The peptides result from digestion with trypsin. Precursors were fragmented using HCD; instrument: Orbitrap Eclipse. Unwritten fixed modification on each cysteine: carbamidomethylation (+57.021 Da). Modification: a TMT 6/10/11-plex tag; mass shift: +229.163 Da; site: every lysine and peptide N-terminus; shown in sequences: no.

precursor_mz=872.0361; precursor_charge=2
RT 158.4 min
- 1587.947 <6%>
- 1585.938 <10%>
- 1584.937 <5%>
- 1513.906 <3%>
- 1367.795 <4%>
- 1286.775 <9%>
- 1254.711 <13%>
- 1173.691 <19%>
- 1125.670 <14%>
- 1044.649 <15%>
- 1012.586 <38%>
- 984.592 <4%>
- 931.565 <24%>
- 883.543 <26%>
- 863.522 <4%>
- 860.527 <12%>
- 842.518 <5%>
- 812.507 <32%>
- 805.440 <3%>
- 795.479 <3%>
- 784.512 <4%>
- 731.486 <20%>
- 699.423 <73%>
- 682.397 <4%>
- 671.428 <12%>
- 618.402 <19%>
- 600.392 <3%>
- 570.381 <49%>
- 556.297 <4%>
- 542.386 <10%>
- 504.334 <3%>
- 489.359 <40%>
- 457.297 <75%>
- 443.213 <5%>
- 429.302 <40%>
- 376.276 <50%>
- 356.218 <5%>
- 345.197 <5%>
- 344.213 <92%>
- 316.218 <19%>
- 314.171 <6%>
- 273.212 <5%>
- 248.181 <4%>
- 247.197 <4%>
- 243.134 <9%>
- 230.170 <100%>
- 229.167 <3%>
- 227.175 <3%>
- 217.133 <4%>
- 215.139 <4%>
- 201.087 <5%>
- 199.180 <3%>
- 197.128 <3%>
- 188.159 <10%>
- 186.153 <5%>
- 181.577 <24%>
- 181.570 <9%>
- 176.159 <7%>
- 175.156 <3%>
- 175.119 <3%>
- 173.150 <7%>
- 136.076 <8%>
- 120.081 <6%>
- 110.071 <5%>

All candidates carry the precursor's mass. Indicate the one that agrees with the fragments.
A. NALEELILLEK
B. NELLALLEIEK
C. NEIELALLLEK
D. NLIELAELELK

The answer is D.

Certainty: high
Marked peaks: 199.180 int(LI-CO), 201.087 int(AE), 215.139 int(IE-CO), 227.175 int(LI), 230.170 cleaved tag, 243.134 int(IE), 314.171 int(ELA), 316.218 a1, 344.213 b1, 356.218 int(LIE), 376.276 y1, 429.302 a2, 443.213 int(ELAE), 457.297 b2, 489.359 y2, 542.386 a3, 570.381 b3, 600.392 y3-H2O, 618.402 y3, 671.428 a4, 682.397 b4-NH3, 699.423 b4, 731.486 y4, 784.512 a5, 795.479 b5-NH3, 812.507 b5, 842.518 y5-H2O, 860.527 y5, 863.522 precursor-NH3++, 883.543 b6, 931.565 y6, 984.592 a7, 1012.586 b7, 1044.649 y7, 1125.670 b8, 1173.691 y8, 1254.711 b9, 1286.775 y9, 1367.795 b10